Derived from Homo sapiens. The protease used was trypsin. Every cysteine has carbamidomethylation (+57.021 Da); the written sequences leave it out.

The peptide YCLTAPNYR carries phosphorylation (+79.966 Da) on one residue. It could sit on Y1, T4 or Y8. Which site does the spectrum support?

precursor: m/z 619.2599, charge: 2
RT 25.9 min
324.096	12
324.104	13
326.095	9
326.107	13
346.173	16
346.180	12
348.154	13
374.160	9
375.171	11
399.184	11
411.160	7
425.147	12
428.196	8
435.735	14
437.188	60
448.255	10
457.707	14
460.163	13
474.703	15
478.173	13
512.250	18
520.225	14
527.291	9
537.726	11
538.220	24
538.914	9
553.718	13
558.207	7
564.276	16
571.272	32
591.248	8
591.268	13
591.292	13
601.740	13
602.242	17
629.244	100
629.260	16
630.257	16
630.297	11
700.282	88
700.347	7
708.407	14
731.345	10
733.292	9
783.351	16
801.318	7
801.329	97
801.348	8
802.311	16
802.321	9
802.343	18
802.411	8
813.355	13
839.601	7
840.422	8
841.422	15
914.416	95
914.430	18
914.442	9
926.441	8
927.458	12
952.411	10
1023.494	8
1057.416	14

A modification at Y8 accounts for y4 at 629.244 and y5 at 700.282, whereas one at T4 does not. Looking at y4 at 629.244, y6 at 801.329 and y7 at 914.416, the match is with Y8, not with Y1. Modification site Y8, peptide YCLTAPNY[Phospho]R.

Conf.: near certain, 99%
Labelled peaks: 629.244: y4; 700.282: y5; 801.329: y6; 914.416: y7; 457.707: y7(2+); 537.726: y8(2+); 324.104: b2; 437.188: b3; 1057.416: y8-NH3; 520.225: b4-H2O; 591.268: b5-H2O; 375.171: internal CLT